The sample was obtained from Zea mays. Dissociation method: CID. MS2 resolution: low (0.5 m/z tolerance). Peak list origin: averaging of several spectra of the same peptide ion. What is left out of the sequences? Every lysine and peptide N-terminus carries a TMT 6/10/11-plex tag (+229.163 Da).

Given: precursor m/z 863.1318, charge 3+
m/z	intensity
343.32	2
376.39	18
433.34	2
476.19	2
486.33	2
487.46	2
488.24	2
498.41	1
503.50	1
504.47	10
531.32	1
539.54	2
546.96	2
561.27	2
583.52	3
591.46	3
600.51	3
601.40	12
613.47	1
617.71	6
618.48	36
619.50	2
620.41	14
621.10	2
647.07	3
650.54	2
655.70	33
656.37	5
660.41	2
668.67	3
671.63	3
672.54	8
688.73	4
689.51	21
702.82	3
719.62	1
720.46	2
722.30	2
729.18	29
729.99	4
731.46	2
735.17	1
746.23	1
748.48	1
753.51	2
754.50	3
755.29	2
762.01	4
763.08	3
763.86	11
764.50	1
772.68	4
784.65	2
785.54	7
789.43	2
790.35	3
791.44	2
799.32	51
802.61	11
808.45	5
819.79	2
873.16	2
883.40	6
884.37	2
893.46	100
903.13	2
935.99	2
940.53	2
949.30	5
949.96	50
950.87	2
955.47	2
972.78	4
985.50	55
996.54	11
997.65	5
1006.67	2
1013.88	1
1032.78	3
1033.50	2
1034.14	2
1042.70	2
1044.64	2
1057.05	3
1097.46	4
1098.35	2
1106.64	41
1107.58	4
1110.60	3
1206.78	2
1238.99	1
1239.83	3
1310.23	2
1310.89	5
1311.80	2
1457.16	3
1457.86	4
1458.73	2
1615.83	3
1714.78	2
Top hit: VDFYEINEAFSAVALANQK
Assignment confidence: 99%
Modified residues: only the fixed ones | Chemical formula: C113[13C]8H185N25[15N]2O35 | Intensity explained: 80% | Cleavages seen: 14 of 18 | Order taken from the database: V1-F3, S11-A12, V13-A14
Explained peaks: y1 = 376.39, y2 = 504.47, b3 = 591.46, y3-H2O = 600.51, y3-NH3 = 601.40, y3 = 618.48, y3+i = 619.50, b8^2 = 620.41, b9-H2O^2 = 647.07, b9^2 = 655.70, y4-NH3 = 672.54, y4 = 689.51, b10^2 = 729.18, b4 = 754.50, b11-H2O^2 = 763.86, y5-H2O = 784.65, y5-NH3 = 785.54, b12-H2O^2 = 799.32, y5 = 802.61, b12^2 = 808.45, b5 = 883.40, b5+i = 884.37, b14^2 = 893.46, b15^2 = 949.96, y7 = 972.78, b16^2 = 985.50, b6 = 996.54, b6+i = 997.65, b17^2 = 1042.70, b18^2 = 1106.64, b7 = 1110.60, b8 = 1239.83, b9 = 1310.89, b9+i = 1311.80, b10 = 1457.86, b10+i = 1458.73, b12 = 1615.83